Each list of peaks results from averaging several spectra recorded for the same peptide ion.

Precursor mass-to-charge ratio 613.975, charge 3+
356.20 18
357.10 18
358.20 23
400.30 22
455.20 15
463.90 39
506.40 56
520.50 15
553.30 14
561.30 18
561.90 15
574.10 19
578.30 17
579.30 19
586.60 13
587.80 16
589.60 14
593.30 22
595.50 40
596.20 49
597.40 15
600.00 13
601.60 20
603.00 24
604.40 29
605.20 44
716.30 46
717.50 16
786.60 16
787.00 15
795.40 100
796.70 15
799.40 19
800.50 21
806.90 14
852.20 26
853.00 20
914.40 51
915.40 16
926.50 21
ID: HINNYSANPLSNDRPK, 99%
Formula: C78H122N26O26
Matched intensity: 41%
Bonds covered: 8 of 15
Species: Schizosaccharomyces pombe
Order taken from the database: N3-Y5, S6-A7, S11-D13, R14-K16
Labelled peaks: y3 400.30, y6 716.30, y8 926.50, y8^2+ 463.90, y11^2+ 600.00, y14^2+ 795.40, y15^2+ 852.20, b7 800.50, b8 914.40, b9^2+ 506.40, b8 isotope 915.40

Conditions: The sample comes from Schizosaccharomyces pombe. Fragmentation was carried out by CID. Low-resolution MS/MS; allow 0.5 m/z on fragment masses.